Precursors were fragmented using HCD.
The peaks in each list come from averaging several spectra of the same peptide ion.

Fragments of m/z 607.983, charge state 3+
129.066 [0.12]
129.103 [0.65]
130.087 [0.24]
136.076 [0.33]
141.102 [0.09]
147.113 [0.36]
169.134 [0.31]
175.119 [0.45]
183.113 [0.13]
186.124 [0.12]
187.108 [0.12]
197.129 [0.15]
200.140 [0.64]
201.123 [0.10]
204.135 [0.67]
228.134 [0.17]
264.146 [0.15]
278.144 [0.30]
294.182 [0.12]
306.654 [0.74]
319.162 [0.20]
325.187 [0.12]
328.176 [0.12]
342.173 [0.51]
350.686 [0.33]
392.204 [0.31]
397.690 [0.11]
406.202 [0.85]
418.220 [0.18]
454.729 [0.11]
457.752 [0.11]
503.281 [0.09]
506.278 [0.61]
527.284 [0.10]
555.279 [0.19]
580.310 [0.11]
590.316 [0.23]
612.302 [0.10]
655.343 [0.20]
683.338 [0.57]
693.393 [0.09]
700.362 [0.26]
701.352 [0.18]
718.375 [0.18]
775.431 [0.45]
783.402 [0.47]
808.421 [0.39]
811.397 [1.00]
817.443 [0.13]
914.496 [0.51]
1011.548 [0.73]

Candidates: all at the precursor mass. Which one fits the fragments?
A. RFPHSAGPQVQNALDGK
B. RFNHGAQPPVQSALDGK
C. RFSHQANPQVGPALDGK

Option B. b and y ion matches: 5 for A, 21 for B and 4 for C.

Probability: 99%
Annotated peaks:
811.397: b7
406.202: b7²⁺
306.654: b5²⁺
1011.548: y10
204.135: y2
129.103: y1-H2O
200.140: internal-VQ-CO
506.278: y10²⁺
683.338: b6
914.496: y9
342.173: b6²⁺
783.402: a7
147.113: y1
350.686: y7-H2O²⁺
169.134: internal-PV-CO
278.144: b4²⁺
700.362: y7-H2O
130.087: y1-NH3
590.316: y6
319.162: y3
655.343: a6
555.279: b4
718.375: y7
418.220: b3
701.352: y7-NH3
228.134: internal-VQ
197.129: internal-PV
817.443: y8
325.187: internal-PVQ
186.124: y2-H2O
294.182: internal-PPV
187.108: y2-NH3
129.066: internal-GA
457.752: y9²⁺
580.310: internal-PPVQSA
454.729: b8²⁺
397.690: b7-NH3²⁺
612.302: b5
527.284: a4
503.281: y5